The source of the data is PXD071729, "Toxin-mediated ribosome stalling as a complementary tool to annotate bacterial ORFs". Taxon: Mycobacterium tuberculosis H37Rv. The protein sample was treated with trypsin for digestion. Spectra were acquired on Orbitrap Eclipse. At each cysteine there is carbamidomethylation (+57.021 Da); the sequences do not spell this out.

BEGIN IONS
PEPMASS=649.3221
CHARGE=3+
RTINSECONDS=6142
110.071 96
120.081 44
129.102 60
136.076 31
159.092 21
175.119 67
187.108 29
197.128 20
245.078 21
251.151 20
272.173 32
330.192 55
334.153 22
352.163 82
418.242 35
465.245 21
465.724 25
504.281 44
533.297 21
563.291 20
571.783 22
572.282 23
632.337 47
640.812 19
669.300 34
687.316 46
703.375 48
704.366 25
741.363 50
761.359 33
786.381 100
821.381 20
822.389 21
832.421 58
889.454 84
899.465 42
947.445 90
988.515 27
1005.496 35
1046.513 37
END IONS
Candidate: DVHIGPSDHVGWLDDRK
Assignment confidence: 99%
Alternatives: n/a
Modified residues: none | Theoretical neutral mass: 1944.9442 Da | Bond coverage: 8 of 16 | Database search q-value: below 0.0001 | Protein: Inositol-3-phosphate synthase (ino1, P9WKI1) | Protein's organism: Mycobacterium tuberculosis | Order not fixed by the main ion series: D1-H3, G5-D8, W12-D14, R16-K17
Assignments:
Imm-H: 110.071
y1-H2O: 129.102
Imm-W: 159.092
a2: 187.108
b3-H2O: 334.153
b3: 352.163
y3: 418.242
b4: 465.245
y9++: 563.291
y13++: 741.363
b8: 821.381
b15++: 822.389
y6: 832.421
y7: 889.454
y8: 988.515